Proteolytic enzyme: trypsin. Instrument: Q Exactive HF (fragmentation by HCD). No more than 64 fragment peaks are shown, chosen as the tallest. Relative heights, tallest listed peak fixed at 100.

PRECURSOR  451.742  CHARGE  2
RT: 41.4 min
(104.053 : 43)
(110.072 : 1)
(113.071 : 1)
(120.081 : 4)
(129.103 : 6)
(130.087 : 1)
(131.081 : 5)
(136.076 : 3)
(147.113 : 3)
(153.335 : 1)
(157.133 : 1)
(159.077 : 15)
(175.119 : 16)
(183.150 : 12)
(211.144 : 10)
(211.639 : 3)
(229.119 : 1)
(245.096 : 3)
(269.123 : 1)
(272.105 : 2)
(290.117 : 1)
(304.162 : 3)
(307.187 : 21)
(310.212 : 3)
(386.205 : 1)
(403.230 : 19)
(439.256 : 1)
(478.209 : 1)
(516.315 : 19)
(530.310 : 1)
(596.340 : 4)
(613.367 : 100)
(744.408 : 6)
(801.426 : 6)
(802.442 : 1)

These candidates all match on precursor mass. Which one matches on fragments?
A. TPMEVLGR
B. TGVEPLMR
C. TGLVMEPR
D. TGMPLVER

D = TGMPLVER. Per candidate, the matched b and y ions number 2 for A, 4 for B, 4 for C and 10 for D.

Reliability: 99%
Annotated peaks: 175.119 = y1 | 304.162 = y2 | 403.230 = y3 | 516.315 = y4 | 613.367 = y5 | 307.187 = y5^2 | 744.408 = y6 | 801.426 = y7 | 159.077 = b2 | 290.117 = b3 | 386.205 = y3-NH3 | 596.340 = y5-NH3 | 272.105 = b3-H2O | 131.081 = a2 | 183.150 = int. PL-CO | 211.144 = int. PL | 229.119 = int. VE | 310.212 = int. PLV | 439.256 = int. PLVE | 104.053 = imm M